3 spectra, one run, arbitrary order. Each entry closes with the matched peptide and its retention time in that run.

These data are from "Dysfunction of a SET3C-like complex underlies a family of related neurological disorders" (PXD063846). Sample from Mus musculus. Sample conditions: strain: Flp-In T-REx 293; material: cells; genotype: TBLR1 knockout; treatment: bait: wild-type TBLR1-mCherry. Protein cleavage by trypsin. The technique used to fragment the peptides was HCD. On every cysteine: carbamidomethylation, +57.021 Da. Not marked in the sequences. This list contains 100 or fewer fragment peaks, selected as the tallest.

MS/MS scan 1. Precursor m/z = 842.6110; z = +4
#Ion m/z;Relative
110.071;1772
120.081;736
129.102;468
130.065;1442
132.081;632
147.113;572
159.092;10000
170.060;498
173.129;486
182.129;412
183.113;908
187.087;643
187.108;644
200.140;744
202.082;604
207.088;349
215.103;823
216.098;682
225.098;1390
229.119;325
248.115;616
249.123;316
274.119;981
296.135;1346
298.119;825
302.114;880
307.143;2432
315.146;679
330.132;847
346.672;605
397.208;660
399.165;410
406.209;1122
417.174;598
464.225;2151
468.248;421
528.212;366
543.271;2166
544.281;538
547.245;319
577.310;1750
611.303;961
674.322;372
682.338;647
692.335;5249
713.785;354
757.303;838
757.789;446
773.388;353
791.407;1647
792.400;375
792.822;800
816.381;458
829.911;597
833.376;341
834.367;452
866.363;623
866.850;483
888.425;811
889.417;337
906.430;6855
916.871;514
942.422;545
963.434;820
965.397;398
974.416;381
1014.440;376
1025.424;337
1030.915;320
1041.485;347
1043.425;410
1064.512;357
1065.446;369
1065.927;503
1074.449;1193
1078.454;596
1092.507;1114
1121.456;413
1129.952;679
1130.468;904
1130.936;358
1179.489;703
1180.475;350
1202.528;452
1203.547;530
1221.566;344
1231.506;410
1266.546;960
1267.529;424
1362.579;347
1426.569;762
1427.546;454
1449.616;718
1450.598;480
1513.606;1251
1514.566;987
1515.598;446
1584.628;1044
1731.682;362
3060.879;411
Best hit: HSAPALDVDWQSNNTFASCSTDM[+15.9949]CIHVCK
ID confidence: 99%
Peaks accounted for: {"159.092": "W immonium", "906.430": "b_9", "692.335": "b_7", "307.143": "y_2", "543.271": "y_4", "464.225": "b_5", "110.071": "H immonium", "577.310": "b_6", "791.407": "b_8", "225.098": "b_2", "296.135": "b_3", "1513.606": "y_12", "1074.449": "y_18++", "406.209": "y_3", "1092.507": "b_10", "1584.628": "y_13", "274.119": "int DW-CO", "611.303": "int PALDVD", "1266.546": "y_10", "302.114": "int DW", "330.132": "int DVD", "757.303": "y_12++", "215.103": "int DV", "963.434": "y_7", "888.425": "b_9-H2O", "792.822": "y_13++", "1426.569": "y_11", "120.081": "F immonium", "1179.489": "y_9", "216.098": "int QS", "315.146": "int WQ", "1129.952": "y_19-NH3++", "397.208": "int PALD", "187.108": "int DV-CO", "866.363": "y_14++", "346.672": "b_7++", "202.082": "int SN", "417.174": "int SNNT", "1078.454": "y_8", "147.113": "y_1", "1203.547": "b_11-NH3", "916.871": "y_15++", "1065.927": "y_18-NH3++", "129.102": "y_1-H2O", "816.381": "y_6", "1202.528": "y_10-CH4SO", "1267.529": "b_23-H2O++", "1231.506": "y_20++", "965.397": "y_16-NH3++", "674.322": "b_7-H2O", "1065.446": "y_18-H2O++", "1731.682": "y_14", "1064.512": "a_10", "713.785": "y_11++", "773.388": "b_8-H2O", "207.088": "b_2-H2O", "229.119": "int LD", "1030.915": "y_17++", "249.123": "int TF"}
tR = 86.3 min

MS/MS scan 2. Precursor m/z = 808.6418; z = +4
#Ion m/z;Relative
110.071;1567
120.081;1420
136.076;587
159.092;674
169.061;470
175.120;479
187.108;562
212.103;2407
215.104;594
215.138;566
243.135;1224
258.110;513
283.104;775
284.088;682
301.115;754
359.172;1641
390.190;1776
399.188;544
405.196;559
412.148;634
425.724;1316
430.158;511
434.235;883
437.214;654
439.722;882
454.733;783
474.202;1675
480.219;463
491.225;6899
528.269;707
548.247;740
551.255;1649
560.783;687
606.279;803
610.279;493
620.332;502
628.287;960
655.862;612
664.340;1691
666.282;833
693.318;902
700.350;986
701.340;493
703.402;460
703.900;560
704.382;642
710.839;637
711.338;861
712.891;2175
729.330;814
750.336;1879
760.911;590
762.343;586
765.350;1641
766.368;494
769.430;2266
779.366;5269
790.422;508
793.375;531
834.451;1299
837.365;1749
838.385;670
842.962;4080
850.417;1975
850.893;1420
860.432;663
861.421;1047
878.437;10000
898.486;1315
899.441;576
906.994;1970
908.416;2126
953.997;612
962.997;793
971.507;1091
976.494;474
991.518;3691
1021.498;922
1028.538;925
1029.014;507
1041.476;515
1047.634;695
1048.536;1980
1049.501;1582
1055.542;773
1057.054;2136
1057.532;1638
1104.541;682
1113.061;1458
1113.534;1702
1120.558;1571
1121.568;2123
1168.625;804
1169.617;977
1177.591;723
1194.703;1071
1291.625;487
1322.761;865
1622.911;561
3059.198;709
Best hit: LRGHESEVFICAWNPVSDLLASGSGDSTAR
ID confidence: 99%
Peaks accounted for: {"908.416": "y_10", "850.417": "b_14++", "750.336": "y_8", "837.365": "y_9", "1049.501": "b_18++", "110.071": "H immonium", "120.081": "F immonium", "700.350": "b_12++", "1021.498": "y_11", "693.318": "y_7", "434.235": "y_4", "1168.625": "b_10", "606.279": "y_6", "454.733": "b_8++", "1055.542": "b_9", "528.269": "b_9++", "159.092": "W immonium", "405.196": "b_7++", "793.375": "b_13++", "175.120": "y_1"}
tR = 112.9 min

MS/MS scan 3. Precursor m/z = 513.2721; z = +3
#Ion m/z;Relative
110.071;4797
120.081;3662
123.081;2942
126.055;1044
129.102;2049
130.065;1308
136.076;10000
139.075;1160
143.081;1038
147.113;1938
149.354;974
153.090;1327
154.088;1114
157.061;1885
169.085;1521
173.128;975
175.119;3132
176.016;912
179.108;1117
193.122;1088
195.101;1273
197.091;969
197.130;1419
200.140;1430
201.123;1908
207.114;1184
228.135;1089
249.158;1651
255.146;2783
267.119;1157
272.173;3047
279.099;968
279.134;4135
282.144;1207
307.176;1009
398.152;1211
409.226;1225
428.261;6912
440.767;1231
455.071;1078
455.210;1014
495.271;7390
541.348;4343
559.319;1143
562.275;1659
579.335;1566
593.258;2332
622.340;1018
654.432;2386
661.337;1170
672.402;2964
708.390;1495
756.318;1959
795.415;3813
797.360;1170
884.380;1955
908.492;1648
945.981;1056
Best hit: AKDDYYQILGVPR
ID confidence: 99%
Peaks accounted for: {"136.076": "Y immonium", "428.261": "y_4", "541.348": "y_5", "175.119": "y_1", "272.173": "y_2", "255.146": "y_2-NH3", "654.432": "y_6", "593.258": "b_5", "756.318": "b_6", "884.380": "b_7", "200.140": "b_2"}
tR = 84.8 min